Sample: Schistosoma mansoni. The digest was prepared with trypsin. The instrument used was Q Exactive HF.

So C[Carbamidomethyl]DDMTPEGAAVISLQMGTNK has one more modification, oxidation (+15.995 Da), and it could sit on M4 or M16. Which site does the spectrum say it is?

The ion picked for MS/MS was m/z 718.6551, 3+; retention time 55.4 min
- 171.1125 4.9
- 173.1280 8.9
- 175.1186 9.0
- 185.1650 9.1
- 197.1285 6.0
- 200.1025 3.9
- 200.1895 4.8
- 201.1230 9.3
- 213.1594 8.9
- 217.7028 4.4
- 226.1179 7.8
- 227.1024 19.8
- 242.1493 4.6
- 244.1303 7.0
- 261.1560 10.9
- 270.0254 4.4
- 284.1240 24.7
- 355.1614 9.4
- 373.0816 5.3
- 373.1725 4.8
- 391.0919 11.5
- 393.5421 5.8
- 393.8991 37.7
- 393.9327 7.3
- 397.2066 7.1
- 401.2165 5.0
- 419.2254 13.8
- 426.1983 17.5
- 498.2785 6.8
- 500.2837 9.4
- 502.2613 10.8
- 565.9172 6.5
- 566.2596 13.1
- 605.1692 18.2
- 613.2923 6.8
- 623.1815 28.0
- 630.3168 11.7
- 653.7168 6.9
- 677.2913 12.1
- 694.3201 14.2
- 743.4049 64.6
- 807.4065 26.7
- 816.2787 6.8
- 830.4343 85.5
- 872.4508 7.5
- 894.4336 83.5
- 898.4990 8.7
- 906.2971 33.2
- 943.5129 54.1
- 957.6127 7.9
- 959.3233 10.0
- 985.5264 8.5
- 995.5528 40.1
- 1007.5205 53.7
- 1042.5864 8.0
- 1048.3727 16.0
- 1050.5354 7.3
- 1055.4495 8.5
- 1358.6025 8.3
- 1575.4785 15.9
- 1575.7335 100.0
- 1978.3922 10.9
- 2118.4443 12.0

The modification lies on M16, hence C[Carbamidomethyl]DDMTPEGAAVISLQM[Oxidation]GTNK. The evidence from y(8) at 894.4336, b(8) at 906.2971 and y(9) at 1007.5205 fits M16 and not M4.

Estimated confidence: 0.99
Identified fragments: 830.4343 is y(8)-CH4SO, 894.4336 is y(8), 743.4049 is y(7)-CH4SO, 1007.5205 is y(9), 906.2971 is b(8), 623.1815 is b(5), 807.4065 is y(7), 284.1240 is int. PEG, 605.1692 is b(5)-H2O, 426.1983 is int. PEGAA, 1048.3727 is b(10), 694.3201 is y(6), 419.2254 is y(4), 566.2596 is y(5), 677.2913 is y(6)-NH3, 630.3168 is y(6)-CH4SO, 391.0919 is b(3), 261.1560 is y(2), 502.2613 is y(5)-CH4SO, 959.3233 is b(9)-H2O, 355.1614 is int. PEGA, 1042.5864 is y(10)-CH4SO, 244.1303 is y(2)-NH3, 373.0816 is b(3)-H2O, 401.2165 is y(4)-H2O, 242.1493 is int. AAV, 200.1025 is int. GAA